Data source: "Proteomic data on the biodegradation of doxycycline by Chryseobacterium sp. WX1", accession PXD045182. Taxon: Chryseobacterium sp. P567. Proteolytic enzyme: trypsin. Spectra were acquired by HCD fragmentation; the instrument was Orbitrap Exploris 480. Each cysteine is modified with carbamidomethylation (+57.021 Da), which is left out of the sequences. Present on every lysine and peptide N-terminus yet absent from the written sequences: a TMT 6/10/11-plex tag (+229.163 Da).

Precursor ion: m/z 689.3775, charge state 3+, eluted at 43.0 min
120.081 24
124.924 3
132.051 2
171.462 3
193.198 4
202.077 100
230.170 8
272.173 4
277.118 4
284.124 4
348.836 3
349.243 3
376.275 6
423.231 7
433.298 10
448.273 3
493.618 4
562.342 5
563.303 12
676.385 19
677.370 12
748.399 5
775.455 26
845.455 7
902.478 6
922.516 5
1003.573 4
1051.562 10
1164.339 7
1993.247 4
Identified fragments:
- 376.275: y1
- 433.298: y2
- 562.342: y3
- 677.370: y4
- 748.399: y5
- 845.455: y6
- 423.231: y6^2
- 902.478: y7
- 448.273: b2
- 563.303: b3
- 676.385: b4
- 775.455: b5
- 922.516: b6
- 1051.562: b7
- 349.243: a1
- 277.118: internal FE
- 284.124: internal PAD
- 120.081: Imm-F
- 230.170: cleaved tag
Leading candidate: FADIVFELGPADEGK, low, 60%; or FADIVFEIGPADEGK, very low, 35%
The sequence fits with Ile and with Leu.